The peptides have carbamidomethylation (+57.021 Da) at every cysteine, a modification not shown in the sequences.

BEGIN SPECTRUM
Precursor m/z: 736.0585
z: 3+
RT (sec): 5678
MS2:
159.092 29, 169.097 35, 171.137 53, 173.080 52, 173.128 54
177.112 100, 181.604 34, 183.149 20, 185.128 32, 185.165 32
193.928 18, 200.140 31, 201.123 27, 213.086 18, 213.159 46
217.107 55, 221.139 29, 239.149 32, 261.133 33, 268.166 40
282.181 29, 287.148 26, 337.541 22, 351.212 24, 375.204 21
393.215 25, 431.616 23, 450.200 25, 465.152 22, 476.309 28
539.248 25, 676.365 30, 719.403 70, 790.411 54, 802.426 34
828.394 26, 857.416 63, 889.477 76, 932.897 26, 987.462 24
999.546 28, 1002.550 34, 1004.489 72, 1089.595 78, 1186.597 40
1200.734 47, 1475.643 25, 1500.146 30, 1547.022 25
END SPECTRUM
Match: DSPIKAMNFLSIVNLLDMGK
Certainty: 90%
Mods: none
Calculated monoisotopic mass: 2205.1537 Da
Mass error: -0.0 ppm
Explained intensity: 27%
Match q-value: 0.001
Protein match: LD21615p (Dmel\CG2875, Q9W4R1)
Position in protein: 185-204
Neutral mass: 2205.154 Da
Interpreted peaks: 450.200 [y4+], 676.365 [y6+], 790.411 [y7+], 889.477 [y8+], 1089.595 [y10+], 857.416 [b8+], 1004.489 [b9+], 987.462 [b9-NH3+], 1186.597 [b11-H2O+], 375.204 [int(NFL)]

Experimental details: Biological source: Drosophila melanogaster. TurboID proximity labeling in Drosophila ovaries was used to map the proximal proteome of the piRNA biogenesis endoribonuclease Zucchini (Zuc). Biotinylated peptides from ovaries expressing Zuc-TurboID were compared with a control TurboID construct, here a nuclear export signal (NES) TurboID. Sample details: material: ovary; genotype: transgenic Zucchini-TurboID; treatment: bait: Zucchini-TurboID; extract: streptavidin-enriched biotinylated peptides. The digest was prepared with trypsin. Fragmentation: HCD; instrument: Orbitrap Eclipse.